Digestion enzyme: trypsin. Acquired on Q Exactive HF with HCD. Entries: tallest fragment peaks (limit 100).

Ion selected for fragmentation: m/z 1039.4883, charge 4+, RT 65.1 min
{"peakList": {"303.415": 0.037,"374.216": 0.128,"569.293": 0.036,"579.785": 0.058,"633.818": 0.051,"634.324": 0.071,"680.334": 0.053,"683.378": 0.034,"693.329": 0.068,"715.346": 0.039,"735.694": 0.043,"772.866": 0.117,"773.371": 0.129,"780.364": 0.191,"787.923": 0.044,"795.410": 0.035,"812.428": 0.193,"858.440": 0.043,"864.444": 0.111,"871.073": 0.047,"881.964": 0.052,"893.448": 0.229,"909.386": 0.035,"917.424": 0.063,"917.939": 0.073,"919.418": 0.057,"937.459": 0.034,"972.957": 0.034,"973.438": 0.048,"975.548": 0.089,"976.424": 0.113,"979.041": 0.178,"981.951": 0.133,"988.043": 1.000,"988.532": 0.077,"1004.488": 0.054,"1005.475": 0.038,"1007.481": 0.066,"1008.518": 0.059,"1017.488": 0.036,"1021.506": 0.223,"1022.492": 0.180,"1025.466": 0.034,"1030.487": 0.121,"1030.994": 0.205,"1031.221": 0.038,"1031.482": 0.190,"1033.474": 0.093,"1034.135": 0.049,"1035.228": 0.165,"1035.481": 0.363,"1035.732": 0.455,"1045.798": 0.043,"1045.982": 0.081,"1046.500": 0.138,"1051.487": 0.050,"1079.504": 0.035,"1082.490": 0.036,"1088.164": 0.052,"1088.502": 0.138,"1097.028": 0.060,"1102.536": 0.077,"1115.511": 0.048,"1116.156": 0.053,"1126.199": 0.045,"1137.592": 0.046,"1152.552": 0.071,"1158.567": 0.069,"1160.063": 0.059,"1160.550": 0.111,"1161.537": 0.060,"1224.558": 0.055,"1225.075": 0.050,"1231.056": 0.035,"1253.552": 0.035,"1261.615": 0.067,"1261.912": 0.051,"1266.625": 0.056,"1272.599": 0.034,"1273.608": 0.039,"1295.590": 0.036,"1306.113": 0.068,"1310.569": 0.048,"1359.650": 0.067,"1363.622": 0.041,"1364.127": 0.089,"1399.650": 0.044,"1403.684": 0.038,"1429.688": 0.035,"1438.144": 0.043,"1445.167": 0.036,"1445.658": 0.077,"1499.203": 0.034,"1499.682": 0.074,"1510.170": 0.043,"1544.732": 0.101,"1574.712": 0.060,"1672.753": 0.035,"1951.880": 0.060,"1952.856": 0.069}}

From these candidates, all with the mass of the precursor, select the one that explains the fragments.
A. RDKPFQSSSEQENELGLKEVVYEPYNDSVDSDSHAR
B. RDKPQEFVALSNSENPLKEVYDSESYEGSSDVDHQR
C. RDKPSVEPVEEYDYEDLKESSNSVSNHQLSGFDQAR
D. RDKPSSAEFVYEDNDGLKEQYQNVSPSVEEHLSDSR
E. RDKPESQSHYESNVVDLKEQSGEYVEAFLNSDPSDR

Best fit: C
Matched b and y fragment ions: 2 for A, 0 for B, 37 for C, 3 for D and 2 for E.

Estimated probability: 99%
Peak labels: 374.216 (y3) | 569.293 (b10++) | 579.785 (y10++) | 633.818 (b11++) | 634.324 (b11++ 13C) | 680.334 (y12++) | 683.378 (b6) | 693.329 (y6) | 715.346 (b12++) | 772.866 (b13++) | 773.371 (y14++) | 780.364 (y7) | 795.410 (b7-NH3) | 812.428 (b7) | 871.073 (y23+++) | 893.448 (y8) | 917.424 (y17++) | 972.957 (y18-H2O++) | 973.438 (y18-NH3++) | 976.424 (b16++) | 981.951 (y18++) | 1004.488 (y9-NH3) | 1021.506 (y9) | 1035.228 (prec-NH3++++) | 1035.481 (prec-NH3++++ 13C) | 1035.732 (prec-NH3++++ 13C2) | 1045.982 (y19++) | 1088.164 (b28+++) | 1088.502 (b18-NH3++) | 1097.028 (b18++) | 1102.536 (y20++) | 1137.592 (b10) | 1152.552 (b19-H2O++) | 1158.567 (y10) | 1160.063 (y21++) | 1161.537 (b19++) | 1224.558 (y22++) | 1266.625 (b11) | 1272.599 (y11) | 1273.608 (y11 13C) | 1306.113 (y23++) | 1359.650 (y12) | 1363.622 (y24++) | 1364.127 (y24++ 13C) | 1429.688 (b12) | 1445.167 (y25++) | 1445.658 (y25++ 13C) | 1499.203 (b26++) | 1544.732 (b13) | 1951.880 (b16)